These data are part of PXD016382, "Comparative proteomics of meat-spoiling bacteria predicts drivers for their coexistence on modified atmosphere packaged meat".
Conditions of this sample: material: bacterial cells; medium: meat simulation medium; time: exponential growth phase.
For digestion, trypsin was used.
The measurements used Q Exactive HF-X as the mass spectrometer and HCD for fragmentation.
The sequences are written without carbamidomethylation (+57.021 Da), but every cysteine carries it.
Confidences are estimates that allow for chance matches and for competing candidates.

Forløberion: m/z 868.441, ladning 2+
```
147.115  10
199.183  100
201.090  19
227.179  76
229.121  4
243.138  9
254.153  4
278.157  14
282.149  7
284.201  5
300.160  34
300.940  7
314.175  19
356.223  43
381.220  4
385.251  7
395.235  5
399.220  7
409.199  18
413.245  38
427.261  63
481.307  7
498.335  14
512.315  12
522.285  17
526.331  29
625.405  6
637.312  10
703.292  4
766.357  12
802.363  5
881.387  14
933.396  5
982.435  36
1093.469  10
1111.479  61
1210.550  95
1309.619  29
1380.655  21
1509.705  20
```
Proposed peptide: LIEAVVETDEDLMMK
Reliability: confident
Calculated mass: 1734.8420 Da
Explained intensity: 92%
Bonds covered: 13 of 14
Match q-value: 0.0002
Source protein: Elongation factor G (fusA, A0A2R7ZU98)
Position in protein: 215-229
Neutral mass: 1734.867 Da
Residues whose order the peaks leave open: none
Ion assignments: y1+ +K 147.12, y2+ +M 278.16, y3+ +M 409.20, y4+ +L 522.29, y5+ +D 637.31, y6+ +E 766.36, y7+ +D 881.39, y8+ +T 982.44, y9+ +E 1111.48, y10+ +V 1210.55, y11+ +V 1309.62, y12+ +A 1380.66, y13+ +E 1509.71, b2+ +LI 227.18, b3+ +E 356.22, b4+ +A 427.26, b5+ +V 526.33, b6+ +V 625.41, y9-H2O+ 1093.47, a2+ 199.18, a5+ 498.34, EA internal 201.09, VE internal 229.12, IE internal 243.14, EAV-H2O internal 282.15, EAV internal 300.16, IEA internal 314.18, IEAV internal 413.25